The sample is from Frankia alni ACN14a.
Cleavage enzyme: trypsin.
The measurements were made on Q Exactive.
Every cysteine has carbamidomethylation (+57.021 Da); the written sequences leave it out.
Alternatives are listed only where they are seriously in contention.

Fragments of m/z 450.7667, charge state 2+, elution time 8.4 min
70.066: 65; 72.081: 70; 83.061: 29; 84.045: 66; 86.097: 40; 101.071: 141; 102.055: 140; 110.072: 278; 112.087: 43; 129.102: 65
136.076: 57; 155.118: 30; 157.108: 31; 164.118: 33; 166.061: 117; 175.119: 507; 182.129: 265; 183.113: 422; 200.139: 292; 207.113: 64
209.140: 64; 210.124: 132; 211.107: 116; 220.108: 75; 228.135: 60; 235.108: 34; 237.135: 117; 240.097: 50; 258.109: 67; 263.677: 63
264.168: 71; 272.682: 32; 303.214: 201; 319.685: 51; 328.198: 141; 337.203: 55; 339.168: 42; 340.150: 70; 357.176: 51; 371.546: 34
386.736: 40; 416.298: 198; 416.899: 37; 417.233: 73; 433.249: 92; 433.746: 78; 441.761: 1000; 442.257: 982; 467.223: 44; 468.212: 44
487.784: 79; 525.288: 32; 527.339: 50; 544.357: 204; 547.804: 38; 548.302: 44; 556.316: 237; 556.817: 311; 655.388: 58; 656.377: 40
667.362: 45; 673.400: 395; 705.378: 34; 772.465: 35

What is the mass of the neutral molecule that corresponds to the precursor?
Multiplying (m/z − 1.00728) by 2 gives a neutral mass of 899.519 Da.

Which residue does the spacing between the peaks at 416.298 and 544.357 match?
Gap of 128.059 observed, consistent with residue mass 128.059 for glutamine (Q).

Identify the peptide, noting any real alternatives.
QVEQIKR (confidence 99%)

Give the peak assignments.
- y1, 175.119
- y2, 303.214
- y3, 416.298
- y4, 544.357
- y4^2+, 272.682
- y5, 673.400
- y5^2+, 337.203
- y6, 772.465
- y6^2+, 386.736
- b2, 228.135
- b3, 357.176
- y1-H2O, 157.108
- y4-NH3^2+, 264.168
- y5-H2O, 655.388
- y5-NH3, 656.377
- y5-H2O^2+, 328.198
- b2-H2O, 210.124
- b2-NH3, 211.107
- b3-H2O, 339.168
- b3-NH3, 340.150
- b4-H2O, 467.223
- b4-NH3, 468.212
- a1, 101.071
- a2, 200.139
- p-H2O^2+, 441.761
- p-NH3^2+, 442.257
- int(EQ-H2O), 240.097
- int(EQ), 258.109
- immonium V, 72.081
- immonium E-H2O, 84.045
- immonium L/I, 86.097
- immonium E, 102.055
- immonium R-NH3, 112.087

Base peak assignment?
At m/z 441.761 the ion is p-H2O^2+, which denotes the whole peptide after loss of water.

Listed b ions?
b2 and b3.